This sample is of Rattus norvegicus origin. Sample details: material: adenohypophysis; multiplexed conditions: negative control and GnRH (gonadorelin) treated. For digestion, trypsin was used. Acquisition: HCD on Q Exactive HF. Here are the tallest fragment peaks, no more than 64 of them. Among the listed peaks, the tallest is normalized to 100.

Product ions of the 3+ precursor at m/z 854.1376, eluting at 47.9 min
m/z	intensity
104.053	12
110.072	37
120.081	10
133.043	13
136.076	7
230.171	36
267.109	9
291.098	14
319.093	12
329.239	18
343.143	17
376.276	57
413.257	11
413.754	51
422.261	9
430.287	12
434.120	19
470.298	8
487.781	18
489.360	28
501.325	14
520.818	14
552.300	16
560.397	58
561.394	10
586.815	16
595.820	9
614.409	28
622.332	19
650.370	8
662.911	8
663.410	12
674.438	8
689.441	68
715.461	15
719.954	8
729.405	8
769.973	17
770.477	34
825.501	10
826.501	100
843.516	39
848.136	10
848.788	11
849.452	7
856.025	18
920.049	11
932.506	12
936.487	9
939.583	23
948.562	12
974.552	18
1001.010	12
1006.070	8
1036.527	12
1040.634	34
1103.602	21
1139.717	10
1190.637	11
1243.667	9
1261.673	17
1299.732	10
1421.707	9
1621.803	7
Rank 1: (tmt)-VTALTQMESAC(cam)VTIHEALK(tmt) [secure, 99%]
Theoretical neutral mass: 2559.3806 Da | Precursor mass error: +4.0 ppm | Intensity explained: 71% | Bond coverage: 18 of 18 | Protein match: Transmembrane emp24 domain-containing protein 3 (Tmed3, Q6AY25) | Residues: 138-156 | Neutral mass: 2559.391 Da
Fragment annotation:
| m/z | ion |
|---|---|
| 376.276 | y1 |
| 489.360 | y2 |
| 560.397 | y3 |
| 689.441 | y4 |
| 826.501 | y5 |
| 413.754 | y5^2 |
| 939.583 | y6 |
| 470.298 | y6^2 |
| 1040.634 | y7 |
| 520.818 | y7^2 |
| 1139.717 | y8 |
| 1299.732 | y9 |
| 650.370 | y9^2 |
| 729.405 | y11^2 |
| 329.239 | b1 |
| 430.287 | b2 |
| 501.325 | b3 |
| 614.409 | b4 |
| 715.461 | b5 |
| 843.516 | b6 |
| 974.552 | b7 |
| 1103.602 | b8 |
| 1190.637 | b9 |
| 1261.673 | b10 |
| 1421.707 | b11 |
| 1621.803 | b13 |
| 936.487 | b15^2 |
| 1001.010 | b16^2 |
| 1036.527 | b17^2 |
| 825.501 | b6-H2O |
| 1243.667 | b10-H2O |
| 848.136 | prec-H2O^3 |
| 267.109 | int HE |
| 104.053 | imm. M |
| 110.072 | imm. H |
| 133.043 | imm. C(cam) |
| 230.171 | intact tag |